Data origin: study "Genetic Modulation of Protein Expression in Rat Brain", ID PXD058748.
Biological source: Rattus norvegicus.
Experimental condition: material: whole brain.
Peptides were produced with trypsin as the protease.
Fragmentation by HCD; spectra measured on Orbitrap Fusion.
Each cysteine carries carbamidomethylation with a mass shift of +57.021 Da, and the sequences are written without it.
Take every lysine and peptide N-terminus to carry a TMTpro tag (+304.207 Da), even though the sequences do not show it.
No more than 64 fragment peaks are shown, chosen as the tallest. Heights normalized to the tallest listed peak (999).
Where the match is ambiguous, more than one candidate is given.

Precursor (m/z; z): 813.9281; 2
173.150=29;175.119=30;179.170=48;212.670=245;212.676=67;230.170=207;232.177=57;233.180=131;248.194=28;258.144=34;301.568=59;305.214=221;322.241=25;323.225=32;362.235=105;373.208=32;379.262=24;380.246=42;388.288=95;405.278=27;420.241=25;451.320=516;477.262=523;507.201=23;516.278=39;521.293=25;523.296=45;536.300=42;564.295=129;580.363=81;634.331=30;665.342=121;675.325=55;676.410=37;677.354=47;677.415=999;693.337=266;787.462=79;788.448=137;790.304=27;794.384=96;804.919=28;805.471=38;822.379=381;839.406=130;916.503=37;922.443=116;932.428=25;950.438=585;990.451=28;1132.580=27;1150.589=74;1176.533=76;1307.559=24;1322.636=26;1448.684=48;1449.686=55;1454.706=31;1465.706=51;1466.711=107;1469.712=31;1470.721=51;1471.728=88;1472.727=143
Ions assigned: 451.320 [y1+ +K]; 580.363 [y2+ +E]; 677.415 [y3+ +P]; 805.471 [y4+ +Q]; 1150.589 [y7+ +SEE]; 362.235 [b1+ +G]; 477.262 [b2+ +D]; 564.295 [b3+ +S]; 693.337 [b4+ +E]; 822.379 [b5+ +E]; 950.438 [b6+ +Q]; 1176.533 [b8+ +PE]; 787.462 [y4-H2O+]; 788.448 [y4-NH3+]; 916.503 [y5-H2O+]; 1132.580 [y7-H2O+]; 675.325 [b4-H2O+]; 932.428 [b6-H2O+]; 536.300 [a3+]; 665.342 [a4+]; 794.384 [a5+]; 922.443 [a6+]; 804.919 [precursor-H2O++]; 305.214 [whole tag]
Peptide: GDSEEQPEK, 99%
Theoretical neutral mass: 1625.8394 Da
Matched intensity: 67%
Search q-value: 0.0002
Precursor neutral mass: 1625.842 Da
Residues the ladder does not order: none